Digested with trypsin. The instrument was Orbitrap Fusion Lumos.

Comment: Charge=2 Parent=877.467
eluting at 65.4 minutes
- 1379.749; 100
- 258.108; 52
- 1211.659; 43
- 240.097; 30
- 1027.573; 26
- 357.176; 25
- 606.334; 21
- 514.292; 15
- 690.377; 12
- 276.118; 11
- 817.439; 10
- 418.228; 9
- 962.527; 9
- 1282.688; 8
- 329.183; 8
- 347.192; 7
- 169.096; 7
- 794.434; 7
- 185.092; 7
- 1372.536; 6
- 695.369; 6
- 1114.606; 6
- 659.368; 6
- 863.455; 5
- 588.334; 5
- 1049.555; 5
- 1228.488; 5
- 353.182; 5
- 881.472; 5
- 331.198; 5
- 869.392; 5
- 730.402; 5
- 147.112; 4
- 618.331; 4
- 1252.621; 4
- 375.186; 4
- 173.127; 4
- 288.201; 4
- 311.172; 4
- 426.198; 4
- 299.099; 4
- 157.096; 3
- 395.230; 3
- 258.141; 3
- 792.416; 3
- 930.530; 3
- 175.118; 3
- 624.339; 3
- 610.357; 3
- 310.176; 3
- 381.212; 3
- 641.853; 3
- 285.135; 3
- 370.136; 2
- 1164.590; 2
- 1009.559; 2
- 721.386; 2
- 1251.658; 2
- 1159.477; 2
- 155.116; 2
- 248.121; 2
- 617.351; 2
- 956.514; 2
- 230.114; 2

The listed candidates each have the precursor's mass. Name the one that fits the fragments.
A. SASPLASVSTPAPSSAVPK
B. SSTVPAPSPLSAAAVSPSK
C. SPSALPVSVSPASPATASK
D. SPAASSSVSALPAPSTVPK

Answer: B

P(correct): 99%
Identified fragments:
ion	m/z
y1	147.112
y3	331.198
y4	418.228
y6	588.334
y7	659.368
y8	730.402
y9	817.439
y10	930.530
y11	1027.573
y11(2+)	514.292
y12	1114.606
y13	1211.659
y13(2+)	606.334
y14	1282.688
y14(2+)	641.853
y15	1379.749
y15(2+)	690.377
b3	276.118
b4	375.186
y11-H2O	1009.559
b3-H2O	258.108
b4-H2O	357.176
a3	248.121
a4	347.192
int(PS-CO)	157.096
int(PA)	169.096
int(PS)	185.092
int(SAA)	230.114
int(AAVS)	329.183
int(PAPS)	353.182
int(PSPL)	395.230